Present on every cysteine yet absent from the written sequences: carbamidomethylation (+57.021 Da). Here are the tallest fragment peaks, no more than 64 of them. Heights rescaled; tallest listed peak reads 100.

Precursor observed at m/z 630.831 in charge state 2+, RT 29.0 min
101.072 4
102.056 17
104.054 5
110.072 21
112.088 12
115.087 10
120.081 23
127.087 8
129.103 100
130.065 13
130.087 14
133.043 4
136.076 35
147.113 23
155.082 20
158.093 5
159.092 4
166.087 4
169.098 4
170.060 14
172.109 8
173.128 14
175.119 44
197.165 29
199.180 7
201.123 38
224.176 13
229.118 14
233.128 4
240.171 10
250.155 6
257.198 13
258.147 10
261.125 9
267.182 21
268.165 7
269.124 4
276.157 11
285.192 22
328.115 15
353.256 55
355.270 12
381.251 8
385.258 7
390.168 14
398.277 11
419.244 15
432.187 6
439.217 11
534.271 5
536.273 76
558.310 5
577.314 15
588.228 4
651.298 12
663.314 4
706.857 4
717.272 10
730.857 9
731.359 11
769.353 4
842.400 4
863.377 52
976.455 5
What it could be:
1) [Carbamyl]-KLLPDDPYEK [highly likely, 90%]
Theoretical neutral mass: 1259.6398 Da; Share of listed intensity explained: 50%; Order not fixed by the main ion series: P4-D5
Peak identities:
ion	m/z
y1+ +K	147.113
y2+ +E	276.157
y3+ +Y	439.217
y4+ +P	536.273
y5+ +D	651.298
y7+ +PD	863.377
y7++	432.187
y8+ +L	976.455
b1+ +[Carbamyl]-K	172.109
b2+ +L	285.192
b3+ +L	398.277
y1-H2O+	129.103
y1-NH3+	130.087
y2-H2O+	258.147
b2-H2O+	267.182
b2-NH3+	268.165
b3-NH3+	381.251
a2+	257.198
PDD internal	328.115
PYE internal	390.168
PDDPY internal	588.228
PDDPYE internal	717.272
immonium E	102.056
immonium Y	136.076

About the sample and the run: Biological source: Homo sapiens. Conditions of this sample: material: lung tissue; clinical group: lung squamous cell carcinoma tumor; method: label-free LC-MS/MS, Q Exactive, basic reversed-phase fractionation; fraction: bRPLC fraction 03. Cleaved with trypsin. Fragmented using HCD.